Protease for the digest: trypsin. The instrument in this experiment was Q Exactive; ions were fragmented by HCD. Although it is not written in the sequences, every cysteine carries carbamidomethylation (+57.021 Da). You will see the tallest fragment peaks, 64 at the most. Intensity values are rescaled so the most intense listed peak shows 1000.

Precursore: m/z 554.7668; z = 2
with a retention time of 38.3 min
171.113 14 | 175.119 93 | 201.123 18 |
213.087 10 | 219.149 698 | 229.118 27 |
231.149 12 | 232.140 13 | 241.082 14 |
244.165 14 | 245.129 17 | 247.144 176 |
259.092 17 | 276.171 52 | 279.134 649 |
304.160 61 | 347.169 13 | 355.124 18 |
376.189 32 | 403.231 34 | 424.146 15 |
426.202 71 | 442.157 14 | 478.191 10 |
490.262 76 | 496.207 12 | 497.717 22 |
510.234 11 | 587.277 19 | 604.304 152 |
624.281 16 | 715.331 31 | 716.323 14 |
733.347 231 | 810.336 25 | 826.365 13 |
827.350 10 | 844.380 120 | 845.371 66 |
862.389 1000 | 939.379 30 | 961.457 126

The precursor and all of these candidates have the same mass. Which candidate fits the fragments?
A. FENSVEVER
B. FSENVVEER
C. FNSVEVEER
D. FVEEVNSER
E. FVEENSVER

E (FVEENSVER).

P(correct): 99%
Fragment assignments: {"y1": 175.119, "internal VE-CO": 201.123, "a2": 219.149, "internal VE": 229.118, "internal EE-H2O": 241.082, "b2": 247.144, "internal EE": 259.092, "y2": 304.160, "b3": 376.189, "y3": 403.231, "y4": 490.262, "y5-NH3": 587.277, "y5": 604.304, "y6-H2O": 715.331, "y6-NH3": 716.323, "y6": 733.347, "y7-H2O": 844.380, "y7": 862.389, "y8": 961.457}